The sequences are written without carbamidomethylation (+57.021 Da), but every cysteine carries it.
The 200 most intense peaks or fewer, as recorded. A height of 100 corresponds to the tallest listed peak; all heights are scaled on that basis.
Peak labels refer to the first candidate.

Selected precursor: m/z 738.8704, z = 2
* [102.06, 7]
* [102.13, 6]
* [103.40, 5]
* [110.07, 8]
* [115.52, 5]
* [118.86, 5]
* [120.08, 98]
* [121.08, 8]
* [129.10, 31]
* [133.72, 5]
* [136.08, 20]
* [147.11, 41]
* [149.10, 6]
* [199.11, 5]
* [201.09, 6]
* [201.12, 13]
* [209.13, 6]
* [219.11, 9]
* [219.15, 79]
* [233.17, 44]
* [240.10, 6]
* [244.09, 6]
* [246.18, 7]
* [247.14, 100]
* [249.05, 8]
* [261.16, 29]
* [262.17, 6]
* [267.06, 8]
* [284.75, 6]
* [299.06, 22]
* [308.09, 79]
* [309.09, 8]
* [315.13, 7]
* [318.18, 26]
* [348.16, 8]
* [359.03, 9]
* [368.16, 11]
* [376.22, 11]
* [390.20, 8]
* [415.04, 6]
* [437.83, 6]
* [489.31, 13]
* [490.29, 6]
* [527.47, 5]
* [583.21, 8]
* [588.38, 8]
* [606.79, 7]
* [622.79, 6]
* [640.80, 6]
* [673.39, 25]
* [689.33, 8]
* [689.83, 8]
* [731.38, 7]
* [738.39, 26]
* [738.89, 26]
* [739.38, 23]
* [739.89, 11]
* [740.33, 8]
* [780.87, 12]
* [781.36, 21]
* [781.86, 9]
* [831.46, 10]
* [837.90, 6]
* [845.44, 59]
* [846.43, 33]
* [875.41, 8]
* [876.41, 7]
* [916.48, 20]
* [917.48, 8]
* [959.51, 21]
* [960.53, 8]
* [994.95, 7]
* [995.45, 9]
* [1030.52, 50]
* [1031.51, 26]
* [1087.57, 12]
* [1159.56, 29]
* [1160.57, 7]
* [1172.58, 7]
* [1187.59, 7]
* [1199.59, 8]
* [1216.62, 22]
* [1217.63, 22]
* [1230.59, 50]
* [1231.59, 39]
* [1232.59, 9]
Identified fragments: immonium E = 102.06 | immonium F = 120.08 | immonium F 13C = 121.08 | y1-H2O = 129.10 | y1 = 147.11 | internal-AE = 201.09 | internal-FA = 219.11 | a2 = 219.15 | internal-EN = 244.09 | y2 = 246.18 | b2 = 247.14 | internal-AEN = 315.13 | b3 = 318.18 | internal-FAE = 348.16 | y12-H2O++ = 606.79 | y6 = 673.39 | b7 = 689.33 | y8 = 845.44 | y8 13C = 846.43 | y9 = 916.48 | y9 13C = 917.48 | y10 = 1030.52 | y10 13C = 1031.51 | y11 = 1159.56 | y11 13C = 1160.57 | y12 = 1230.59 | y12 13C = 1231.59 | y12 13C2 = 1232.59
Peptide candidates:
1. VFAENAGDGELQVK, probability 0.99
Mods: none
Elemental formula: C64H101N17O23
Intensity explained: 53%
Measured neutral mass: 1475.726 Da
Residues the ladder does not order: V1-F2, G9-Q12
Apparently also in the isolation window: FLEQQNQVLETK/2 at m/z 738.89, with b2 = 261.16 | b3 = 390.20 | y7 = 831.46 | y8 = 959.51 | y9 = 1087.57 | y10 = 1216.62

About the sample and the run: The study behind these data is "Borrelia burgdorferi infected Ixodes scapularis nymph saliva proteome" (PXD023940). Sample conditions: organism: Ixodes scapularis; material: saliva. Proteolytic enzyme: trypsin. MS instrument: Q Exactive.